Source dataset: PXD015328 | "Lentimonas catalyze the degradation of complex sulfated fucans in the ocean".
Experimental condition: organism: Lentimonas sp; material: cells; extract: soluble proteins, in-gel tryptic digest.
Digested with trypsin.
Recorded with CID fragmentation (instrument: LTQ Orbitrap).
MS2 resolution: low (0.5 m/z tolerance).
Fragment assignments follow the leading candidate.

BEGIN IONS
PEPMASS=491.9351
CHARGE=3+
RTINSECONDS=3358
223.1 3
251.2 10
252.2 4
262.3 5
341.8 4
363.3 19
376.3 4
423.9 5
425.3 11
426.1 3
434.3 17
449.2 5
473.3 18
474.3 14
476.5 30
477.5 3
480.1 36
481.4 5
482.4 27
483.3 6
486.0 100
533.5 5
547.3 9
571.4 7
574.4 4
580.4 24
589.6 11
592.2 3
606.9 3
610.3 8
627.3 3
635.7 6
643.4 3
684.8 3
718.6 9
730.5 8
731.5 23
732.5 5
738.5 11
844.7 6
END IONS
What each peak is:
262.3	y2+
363.3	y3+
423.9	y7++
434.3	b12+++ or b8-H2O++
476.5	y4+
477.5	y4+ isotope
481.4	b5-H2O+
482.4	b5-NH3+
483.3	b5-NH3+ isotope
486.0	p-H2O+++
580.4	y10++
589.6	y5+
606.9	b11++
610.3	b6-H2O+
718.6	y6+
738.5	b7-H2O+
ID: EGKPSEKEILTSR
Confidence: 0.95
Not ruled out: none found
Mods: none
Elemental formula: C62H108N18O23
Mass error: -0.0 ppm
Bond coverage: 7 of 12
Neutral mass: 1472.783 Da
Residues whose order the peaks leave open: E1-K3, P4-E6, S12-R13